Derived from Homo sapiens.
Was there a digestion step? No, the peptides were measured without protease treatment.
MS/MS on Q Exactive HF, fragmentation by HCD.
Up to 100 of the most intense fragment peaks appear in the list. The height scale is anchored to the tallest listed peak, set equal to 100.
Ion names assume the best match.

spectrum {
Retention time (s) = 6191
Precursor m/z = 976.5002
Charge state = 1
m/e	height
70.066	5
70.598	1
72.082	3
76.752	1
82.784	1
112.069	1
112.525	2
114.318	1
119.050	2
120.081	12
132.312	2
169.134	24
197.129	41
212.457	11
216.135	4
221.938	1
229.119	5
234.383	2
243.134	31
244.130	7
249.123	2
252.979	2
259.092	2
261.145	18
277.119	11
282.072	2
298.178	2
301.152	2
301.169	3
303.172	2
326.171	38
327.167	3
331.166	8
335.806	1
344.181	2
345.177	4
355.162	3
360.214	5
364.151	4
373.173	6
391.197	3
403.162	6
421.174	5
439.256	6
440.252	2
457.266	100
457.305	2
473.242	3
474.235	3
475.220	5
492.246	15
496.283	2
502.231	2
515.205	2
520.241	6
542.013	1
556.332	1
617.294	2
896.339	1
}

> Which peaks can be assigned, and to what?
261.15 [y2 +EL], 360.21 [y3 +V], 457.27 [y4 +P], 556.33 [y5 +V], 277.12 [b2 +FE], 364.15 [b3 +S], 421.17 [b4 +G], 520.24 [b5 +V], 617.29 [b6 +P], 243.13 [y2-H2O], 439.26 [y4-H2O], 403.16 [b4-H2O], 502.23 [b5-H2O], 249.12 [a2], 492.25 [a5], 169.13 [int(VP-CO)], 197.13 [int(VP)], 229.12 [int(VE)], 244.13 [int(SGV)], 326.17 [int(PVE)], 373.17 [int(ESGV)], 70.07 [immonium P], 72.08 [immonium V], 120.08 [immonium F]

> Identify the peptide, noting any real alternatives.
FESGVPVEL
Conf.: 99%

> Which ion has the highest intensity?
The peak at m/z 457.266 is assigned to y4, which represents the last 4 residues (PVEL), charge 1+.

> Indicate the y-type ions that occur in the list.
y2, y3, y4 and y5.

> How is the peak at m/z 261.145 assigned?
m/z 261.145 corresponds to y2, i.e. the last 2 residues (EL), charge 1+.